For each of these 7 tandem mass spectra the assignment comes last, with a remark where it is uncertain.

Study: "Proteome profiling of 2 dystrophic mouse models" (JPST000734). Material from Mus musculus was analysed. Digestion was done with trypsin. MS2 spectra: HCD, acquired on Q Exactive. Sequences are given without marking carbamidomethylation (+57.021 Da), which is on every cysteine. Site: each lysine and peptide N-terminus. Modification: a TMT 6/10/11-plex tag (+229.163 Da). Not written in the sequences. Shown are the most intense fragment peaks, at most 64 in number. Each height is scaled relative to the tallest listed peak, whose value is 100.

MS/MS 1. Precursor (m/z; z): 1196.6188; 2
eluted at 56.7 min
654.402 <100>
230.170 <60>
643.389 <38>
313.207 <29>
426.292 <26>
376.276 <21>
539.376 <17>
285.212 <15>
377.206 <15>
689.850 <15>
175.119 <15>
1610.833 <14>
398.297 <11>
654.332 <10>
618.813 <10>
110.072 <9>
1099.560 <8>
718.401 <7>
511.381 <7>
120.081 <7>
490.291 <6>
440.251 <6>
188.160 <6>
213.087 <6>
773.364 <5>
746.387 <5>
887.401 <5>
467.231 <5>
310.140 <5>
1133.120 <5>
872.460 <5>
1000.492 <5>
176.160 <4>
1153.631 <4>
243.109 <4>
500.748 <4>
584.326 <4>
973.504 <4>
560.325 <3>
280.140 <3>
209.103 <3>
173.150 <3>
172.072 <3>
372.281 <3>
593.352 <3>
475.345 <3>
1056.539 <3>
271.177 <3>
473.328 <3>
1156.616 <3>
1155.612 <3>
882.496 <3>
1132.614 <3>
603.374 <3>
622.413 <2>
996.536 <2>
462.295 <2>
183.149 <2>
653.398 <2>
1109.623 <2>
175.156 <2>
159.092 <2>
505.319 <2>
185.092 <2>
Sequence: M[Oxidation]LLDPMGGIVM[Oxidation]TNDGNAILR (0.50); else M[Oxidation]LLDPM[Oxidation]GGIVMTNDGNAILR (0.40)
Peaks accounted for under the best match:
175.119 y1
230.170 whole tag
271.177 y2-NH3
377.206 b1
426.292 b2-CH4SO
462.295 a2
490.291 b2
539.376 b3-CH4SO
603.374 b3
643.389 y6
654.402 b4-CH4SO
718.401 b4
872.460 y8
882.496 b6-CH4SO
973.504 y9
996.536 b8-CH4SO
1056.539 y10-CH4SO
1109.623 b9-CH4SO
1155.612 b9-H2O
1156.616 b9-H2O isotope
1610.833 y16-CH4SO

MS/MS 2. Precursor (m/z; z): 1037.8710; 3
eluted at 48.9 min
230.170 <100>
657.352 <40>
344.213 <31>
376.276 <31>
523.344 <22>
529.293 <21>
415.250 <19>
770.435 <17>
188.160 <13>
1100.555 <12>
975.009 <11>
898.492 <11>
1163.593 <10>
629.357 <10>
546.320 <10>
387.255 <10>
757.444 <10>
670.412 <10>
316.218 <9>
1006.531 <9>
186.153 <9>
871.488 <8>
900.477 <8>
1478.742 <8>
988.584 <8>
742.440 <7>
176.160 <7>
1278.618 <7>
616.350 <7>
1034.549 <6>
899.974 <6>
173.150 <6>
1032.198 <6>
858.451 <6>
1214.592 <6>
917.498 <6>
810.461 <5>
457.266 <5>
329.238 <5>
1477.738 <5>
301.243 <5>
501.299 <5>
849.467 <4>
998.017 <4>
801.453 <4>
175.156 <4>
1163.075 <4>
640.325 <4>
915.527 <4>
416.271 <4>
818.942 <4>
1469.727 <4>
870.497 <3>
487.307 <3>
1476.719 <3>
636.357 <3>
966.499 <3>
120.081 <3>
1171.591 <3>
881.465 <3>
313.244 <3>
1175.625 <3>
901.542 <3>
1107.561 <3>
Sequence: NANQIQSDNVYKDEYNSFFK (0.99)
Share of listed intensity explained: 78% | Residues the ladder does not order: S7-D8
Peaks accounted for:
120.081 F immonium
230.170 whole tag
316.218 a1
344.213 b1
376.276 y1
387.255 a2
415.250 b2
501.299 a3
523.344 y2
529.293 b3
629.357 a4
636.357 int. YKD
640.325 b4-NH3
657.352 b4
670.412 y3
742.440 a5
757.444 y4
770.435 b5
870.497 a6
871.488 y5
881.465 b6-NH3
898.492 b6
899.974 y10++
900.477 y10++ isotope
917.498 b12++
966.499 b13-NH3++
975.009 b13++
998.017 y12-NH3++
1006.531 y12++
1032.198 precursor-NH3+++
1034.549 y6
1100.555 b8
1107.561 y14++
1163.075 y15-NH3++
1163.593 y7
1171.591 y15++
1214.592 b9
1278.618 y8
1476.719 b11

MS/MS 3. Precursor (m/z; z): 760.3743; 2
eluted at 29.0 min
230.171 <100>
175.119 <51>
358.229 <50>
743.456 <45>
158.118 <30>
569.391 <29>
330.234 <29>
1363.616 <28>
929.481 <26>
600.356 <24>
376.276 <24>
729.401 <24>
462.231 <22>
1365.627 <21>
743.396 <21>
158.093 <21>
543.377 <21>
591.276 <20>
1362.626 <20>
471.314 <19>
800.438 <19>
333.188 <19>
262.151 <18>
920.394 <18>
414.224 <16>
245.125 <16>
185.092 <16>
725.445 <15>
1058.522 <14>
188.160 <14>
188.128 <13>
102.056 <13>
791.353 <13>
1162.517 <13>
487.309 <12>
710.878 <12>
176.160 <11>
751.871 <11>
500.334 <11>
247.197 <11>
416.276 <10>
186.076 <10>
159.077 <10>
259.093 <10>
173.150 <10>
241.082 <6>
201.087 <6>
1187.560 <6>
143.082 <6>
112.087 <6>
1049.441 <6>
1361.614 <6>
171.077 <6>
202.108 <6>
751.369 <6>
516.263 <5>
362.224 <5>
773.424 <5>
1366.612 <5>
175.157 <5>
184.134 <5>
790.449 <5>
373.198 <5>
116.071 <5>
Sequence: QLEEAEEEASR (0.99)
Share of listed intensity explained: 56% | Residues the ladder does not order: none
Peaks accounted for:
102.056 E immonium
112.087 R-NH3 immonium
158.093 y1-NH3
159.077 int. AS
175.119 y1
201.087 int. EA
230.171 whole tag
241.082 int. EE-H2O
245.125 y2-NH3
259.093 int. EE
262.151 y2
330.234 a1
333.188 y3
358.229 b1
462.231 y4
471.314 b2
591.276 y5
600.356 b3
729.401 b4
751.369 precursor-H2O++
751.871 precursor-NH3++
791.353 y7
800.438 b5
920.394 y8
929.481 b6
1049.441 y9
1058.522 b7
1162.517 y10
1187.560 b8

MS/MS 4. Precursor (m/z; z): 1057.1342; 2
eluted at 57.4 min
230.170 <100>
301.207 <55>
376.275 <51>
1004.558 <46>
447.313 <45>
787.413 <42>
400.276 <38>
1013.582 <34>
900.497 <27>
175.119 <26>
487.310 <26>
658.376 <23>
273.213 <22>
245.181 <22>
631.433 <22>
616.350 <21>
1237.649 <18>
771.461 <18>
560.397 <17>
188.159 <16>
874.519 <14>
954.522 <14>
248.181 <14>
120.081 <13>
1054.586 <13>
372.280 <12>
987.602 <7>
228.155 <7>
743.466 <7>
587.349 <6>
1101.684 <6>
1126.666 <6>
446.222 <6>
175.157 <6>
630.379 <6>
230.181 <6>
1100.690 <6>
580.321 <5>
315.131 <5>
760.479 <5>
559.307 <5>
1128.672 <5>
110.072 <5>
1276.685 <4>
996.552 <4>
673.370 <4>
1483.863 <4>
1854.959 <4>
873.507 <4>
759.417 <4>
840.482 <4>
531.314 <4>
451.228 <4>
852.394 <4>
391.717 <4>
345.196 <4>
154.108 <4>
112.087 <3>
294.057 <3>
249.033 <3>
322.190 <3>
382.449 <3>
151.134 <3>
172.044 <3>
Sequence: AVSEGNLLLLNEALAK (0.99)
Share of listed intensity explained: 62% | Residues the ladder does not order: none
Peaks accounted for:
230.170 whole tag
273.213 a1
301.207 b1
315.131 int. NEA
372.280 a2
376.275 y1
400.276 b2
447.313 y2
487.310 b3
560.397 y3
616.350 b4
631.433 y4
673.370 b5
759.417 a6
760.479 y5
787.413 b6
874.519 y6
900.497 b7
987.602 y7
996.552 b8-NH3
1013.582 b8
1100.690 y8
1101.684 y8 isotope
1126.666 b9

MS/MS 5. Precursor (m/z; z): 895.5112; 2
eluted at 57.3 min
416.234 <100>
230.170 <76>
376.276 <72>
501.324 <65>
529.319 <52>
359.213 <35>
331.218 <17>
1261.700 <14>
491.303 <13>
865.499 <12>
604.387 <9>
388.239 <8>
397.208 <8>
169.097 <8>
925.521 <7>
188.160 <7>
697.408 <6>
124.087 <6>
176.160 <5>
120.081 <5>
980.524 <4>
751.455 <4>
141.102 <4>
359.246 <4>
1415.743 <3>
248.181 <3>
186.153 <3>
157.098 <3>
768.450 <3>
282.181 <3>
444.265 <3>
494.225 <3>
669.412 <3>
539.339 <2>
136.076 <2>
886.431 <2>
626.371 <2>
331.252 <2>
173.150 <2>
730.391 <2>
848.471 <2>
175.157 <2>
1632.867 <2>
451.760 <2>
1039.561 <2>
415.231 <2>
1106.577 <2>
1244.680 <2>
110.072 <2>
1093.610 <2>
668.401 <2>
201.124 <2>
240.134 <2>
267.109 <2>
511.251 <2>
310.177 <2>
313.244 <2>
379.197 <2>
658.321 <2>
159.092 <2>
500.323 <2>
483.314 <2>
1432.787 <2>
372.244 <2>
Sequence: EGIPALDNFLDK (0.99)
Share of listed intensity explained: 86% | Residues the ladder does not order: none
Peaks accounted for:
120.081 F immonium
141.102 int. PA-CO
169.097 int. PA
230.170 whole tag
282.181 int. IPA
331.218 a1
359.213 b1
359.246 y1-NH3
376.276 y1
388.239 a2
397.208 int. PALD
416.234 b2
491.303 y2
501.324 a3
511.251 int. PALDN
529.319 b3
604.387 y3
626.371 b4
658.321 int. PALDNF
669.412 a5
697.408 b5
751.455 y4
848.471 y5-NH3
865.499 y5
925.521 b7
980.524 y6
1039.561 b8
1093.610 y7
1244.680 y9-NH3
1261.700 y9

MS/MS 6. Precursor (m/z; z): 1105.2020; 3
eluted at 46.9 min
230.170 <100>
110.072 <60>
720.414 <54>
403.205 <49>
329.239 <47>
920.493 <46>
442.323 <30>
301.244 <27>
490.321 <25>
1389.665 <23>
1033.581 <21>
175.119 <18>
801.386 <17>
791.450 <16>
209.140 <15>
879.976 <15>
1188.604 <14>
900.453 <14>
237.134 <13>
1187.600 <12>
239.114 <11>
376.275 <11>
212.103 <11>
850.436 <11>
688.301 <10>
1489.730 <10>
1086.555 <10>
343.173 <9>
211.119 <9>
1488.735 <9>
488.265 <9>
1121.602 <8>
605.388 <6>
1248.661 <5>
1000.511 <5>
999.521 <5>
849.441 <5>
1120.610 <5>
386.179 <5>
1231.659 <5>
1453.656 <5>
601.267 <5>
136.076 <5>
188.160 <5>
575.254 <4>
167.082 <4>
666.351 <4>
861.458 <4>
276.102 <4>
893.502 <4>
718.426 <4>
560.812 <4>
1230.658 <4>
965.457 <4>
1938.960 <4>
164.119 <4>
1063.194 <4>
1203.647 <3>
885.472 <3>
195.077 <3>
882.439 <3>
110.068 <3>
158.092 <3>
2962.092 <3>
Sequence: VLYDAELSQM[Oxidation]QTHVSDTSVVLSM[Oxidation]DNNR (0.90)
Share of listed intensity explained: 80% | Residues the ladder does not order: M10-V14, S15-D24
Peaks accounted for:
110.072 H immonium
136.076 Y immonium
158.092 y1-NH3
175.119 y1
209.140 int. HV-CO
211.119 int. TH-CO
230.170 whole tag
237.134 int. HV
239.114 int. TH
276.102 int. QM[Oxidation]
301.244 a1
329.239 b1
386.179 y3-NH3
403.205 y3
442.323 b2
601.267 y5-CH4SO
605.388 b3
688.301 y6-CH4SO
720.414 b4
791.450 b5
801.386 y7-CH4SO
900.453 y8-CH4SO
920.493 b6
999.521 y9-CH4SO
1033.581 b7
1086.555 y10-CH4SO
1120.610 b8
1187.600 y11-CH4SO
1188.604 y11-CH4SO isotope
1230.658 b9-H2O
1231.659 b9-H2O isotope
1248.661 b9
1389.665 y13-CH4SO
1453.656 y13
1488.735 y14-CH4SO
1489.730 y14-CH4SO isotope

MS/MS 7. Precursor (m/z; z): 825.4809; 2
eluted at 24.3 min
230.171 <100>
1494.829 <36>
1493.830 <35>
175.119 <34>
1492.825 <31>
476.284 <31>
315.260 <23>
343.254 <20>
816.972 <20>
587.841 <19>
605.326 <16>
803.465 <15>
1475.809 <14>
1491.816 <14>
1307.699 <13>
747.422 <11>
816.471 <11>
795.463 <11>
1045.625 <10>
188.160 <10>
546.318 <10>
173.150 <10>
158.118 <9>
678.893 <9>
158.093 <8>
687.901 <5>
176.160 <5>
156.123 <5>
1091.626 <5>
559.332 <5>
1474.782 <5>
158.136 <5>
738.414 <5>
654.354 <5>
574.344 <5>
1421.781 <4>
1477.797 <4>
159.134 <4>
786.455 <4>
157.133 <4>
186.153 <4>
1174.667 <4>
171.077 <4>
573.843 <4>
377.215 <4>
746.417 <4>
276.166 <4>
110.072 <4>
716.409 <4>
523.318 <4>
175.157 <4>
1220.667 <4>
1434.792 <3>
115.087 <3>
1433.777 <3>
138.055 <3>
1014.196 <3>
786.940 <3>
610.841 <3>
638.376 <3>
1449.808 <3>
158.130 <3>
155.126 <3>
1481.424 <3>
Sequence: ISEKEEVTTR (0.99)
Share of listed intensity explained: 56% | Residues the ladder does not order: K4-E5
Peaks accounted for:
158.093 y1-NH3
175.119 y1
230.171 whole tag
276.166 y2
315.260 a1
343.254 b1
377.215 y3
476.284 y4
523.318 b5++
546.318 y7++
559.332 b3
574.344 int. SEK
587.841 b6++
605.326 y5
610.841 y8++
654.354 y9++
678.893 b8-H2O++
687.901 b8++
738.414 b9++
816.471 precursor-H2O++
816.972 precursor-NH3++
1045.625 b5
1091.626 y7
1174.667 b6
1220.667 y8
1307.699 y9